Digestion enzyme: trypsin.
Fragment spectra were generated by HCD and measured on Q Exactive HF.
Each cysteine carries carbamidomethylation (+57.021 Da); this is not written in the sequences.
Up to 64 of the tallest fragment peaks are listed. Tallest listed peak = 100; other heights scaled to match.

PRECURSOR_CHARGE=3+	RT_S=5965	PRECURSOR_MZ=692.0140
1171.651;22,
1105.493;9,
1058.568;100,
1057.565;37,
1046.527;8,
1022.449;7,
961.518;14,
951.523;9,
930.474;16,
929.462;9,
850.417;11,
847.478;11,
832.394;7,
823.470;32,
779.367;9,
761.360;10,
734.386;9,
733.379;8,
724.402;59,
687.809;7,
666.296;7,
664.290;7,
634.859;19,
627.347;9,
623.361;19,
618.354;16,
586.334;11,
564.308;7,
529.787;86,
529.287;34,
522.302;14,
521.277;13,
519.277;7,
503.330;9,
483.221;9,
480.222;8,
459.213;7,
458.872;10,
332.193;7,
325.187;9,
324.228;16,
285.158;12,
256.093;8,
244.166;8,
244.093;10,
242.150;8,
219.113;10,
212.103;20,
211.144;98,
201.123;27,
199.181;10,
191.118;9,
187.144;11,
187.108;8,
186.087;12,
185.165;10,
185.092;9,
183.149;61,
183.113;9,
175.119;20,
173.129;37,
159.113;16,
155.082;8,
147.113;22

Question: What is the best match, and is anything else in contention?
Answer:
1. ENVHEGLADGTQVTTTVFR | 99%

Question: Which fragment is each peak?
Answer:
ion	m/z
y1	175.119
internal GLA	242.150
b2	244.093
b4	480.222
b9++	483.221
y4	522.302
y5	623.361
b6	666.296
y6	724.402
y14++	733.379
b7-H2O	761.360
b7	779.367
y7	823.470
b8-H2O	832.394
b8	850.417
y8	951.523
b10	1022.449
b11-H2O	1105.493

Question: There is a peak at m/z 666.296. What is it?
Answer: The ion b6 accounts for m/z 666.296: the first 6 residues (ENVHEG), charge 1+.

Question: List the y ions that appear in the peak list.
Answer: y1, y4, y5, y6, y7, y8 and y14.

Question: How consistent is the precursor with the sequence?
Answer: Theory gives m/z 692.0115; the error is then +3.6 ppm.